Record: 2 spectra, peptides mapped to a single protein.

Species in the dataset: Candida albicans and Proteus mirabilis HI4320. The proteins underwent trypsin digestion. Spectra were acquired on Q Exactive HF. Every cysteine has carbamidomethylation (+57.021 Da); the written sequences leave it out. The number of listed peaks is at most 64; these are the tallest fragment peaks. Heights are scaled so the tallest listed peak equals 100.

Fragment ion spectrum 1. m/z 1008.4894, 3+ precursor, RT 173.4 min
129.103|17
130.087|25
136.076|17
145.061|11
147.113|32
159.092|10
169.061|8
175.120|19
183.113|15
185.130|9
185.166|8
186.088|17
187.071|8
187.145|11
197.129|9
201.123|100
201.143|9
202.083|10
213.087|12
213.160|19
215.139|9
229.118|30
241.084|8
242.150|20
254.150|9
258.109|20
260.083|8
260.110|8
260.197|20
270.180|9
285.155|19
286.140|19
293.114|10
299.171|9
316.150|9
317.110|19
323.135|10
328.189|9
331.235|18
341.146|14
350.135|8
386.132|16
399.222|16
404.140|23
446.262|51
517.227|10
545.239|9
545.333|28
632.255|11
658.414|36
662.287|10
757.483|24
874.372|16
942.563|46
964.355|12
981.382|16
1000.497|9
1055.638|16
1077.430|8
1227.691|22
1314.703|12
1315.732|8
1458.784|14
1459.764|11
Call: DLSDNSGYEIQETLSGSGDLGQVLVDAIK (highly likely)
Ions assigned:
129.103|17 y1-H2O
130.087|25 y1-NH3
136.076|17 immonium Y
145.061|11 SG internal
147.113|32 y1
159.092|10 ?
169.061|8 ?
175.120|19 ?
183.113|15 ?
185.130|9 AI internal
185.166|8 VL-CO internal
186.088|17 GQ internal
187.071|8 DA internal
187.145|11 TL-CO internal
197.129|9 TL-H2O internal
201.123|100 a2
201.143|9 ?
202.083|10 NS internal
213.087|12 ?
213.160|19 VL internal
215.139|9 TL internal
229.118|30 b2
241.084|8 ?
242.150|20 IQ internal
254.150|9 ?
258.109|20 QE internal
260.083|8 ?
260.110|8 ?
260.197|20 y2
270.180|9 ?
285.155|19 GQV internal
286.140|19 GDL internal
293.114|10 YE internal
299.171|9 LGQ internal
316.150|9 b3
317.110|19 SDN internal
323.135|10 ?
328.189|9 LVD internal
331.235|18 y3
341.146|14 ?
350.135|8 GYE internal
386.132|16 ?
399.222|16 LVDA internal
404.140|23 SDNS internal
446.262|51 y4
517.227|10 ?
545.239|9 ?
545.333|28 y5
632.255|11 b6
658.414|36 y6
662.287|10 ?
757.483|24 y7
874.372|16 ?
942.563|46 y9
964.355|12 b9-NH3
981.382|16 b9
1000.497|9 ?
1055.638|16 y10
1077.430|8 b10-NH3
1227.691|22 y12
1314.703|12 ?
1315.732|8 ?
1458.784|14 y15
1459.764|11 ?

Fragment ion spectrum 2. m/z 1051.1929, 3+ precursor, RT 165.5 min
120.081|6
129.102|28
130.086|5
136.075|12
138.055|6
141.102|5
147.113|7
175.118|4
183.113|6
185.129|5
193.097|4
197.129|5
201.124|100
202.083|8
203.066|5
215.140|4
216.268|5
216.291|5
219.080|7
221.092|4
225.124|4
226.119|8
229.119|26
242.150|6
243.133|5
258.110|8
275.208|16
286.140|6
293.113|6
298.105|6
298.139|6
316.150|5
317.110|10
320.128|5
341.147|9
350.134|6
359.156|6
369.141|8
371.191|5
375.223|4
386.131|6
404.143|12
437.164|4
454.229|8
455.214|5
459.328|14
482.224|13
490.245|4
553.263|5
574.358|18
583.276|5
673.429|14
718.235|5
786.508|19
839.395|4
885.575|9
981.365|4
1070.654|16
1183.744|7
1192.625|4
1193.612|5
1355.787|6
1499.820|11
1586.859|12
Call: DLSDNSGYEIQETLSGSGDLGQVLVDAIKK (almost certain)
Ions assigned:
120.081|6 ?
129.102|28 y1-H2O
130.086|5 y1-NH3
136.075|12 immonium Y
138.055|6 ?
141.102|5 ?
147.113|7 y1
175.118|4 ?
183.113|6 ?
185.129|5 AI internal
193.097|4 GY-CO internal
197.129|5 TL-H2O internal
201.124|100 a2
202.083|8 NS internal
203.066|5 SD internal
215.140|4 TL internal
216.268|5 ?
216.291|5 ?
219.080|7 ?
221.092|4 GY internal
225.124|4 EI-H2O internal
226.119|8 ?
229.119|26 b2
242.150|6 IQ internal
243.133|5 EI internal
258.110|8 QE internal
275.208|16 y2
286.140|6 GDL internal
293.113|6 YE internal
298.105|6 ?
298.139|6 b3-H2O
316.150|5 b3
317.110|10 SDN internal
320.128|5 ?
341.147|9 QET-H2O internal
350.134|6 GYE internal
359.156|6 QET internal
369.141|8 ?
371.191|5 EIQ internal
375.223|4 ?
386.131|6 ?
404.143|12 SDNS internal
437.164|4 SGYE internal
454.229|8 ?
455.214|5 ?
459.328|14 y4
482.224|13 ?
490.245|4 ?
553.263|5 ?
574.358|18 y5
583.276|5 ?
673.429|14 y6
718.235|5 ?
786.508|19 y7
839.395|4 ?
885.575|9 y8
981.365|4 b9
1070.654|16 y10
1183.744|7 y11
1192.625|4 ?
1193.612|5 ?
1355.787|6 y13
1499.820|11 y15
1586.859|12 y16

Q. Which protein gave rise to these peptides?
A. Universal stress protein (uspA, B4F019, Proteus mirabilis).

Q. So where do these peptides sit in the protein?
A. DLSDNSGYEIQETLSGSGDLGQVLVDAIK (72-100), DLSDNSGYEIQETLSGSGDLGQVLVDAIKK (72-101).

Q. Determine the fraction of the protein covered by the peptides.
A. Covered residues: 30/144 (21%).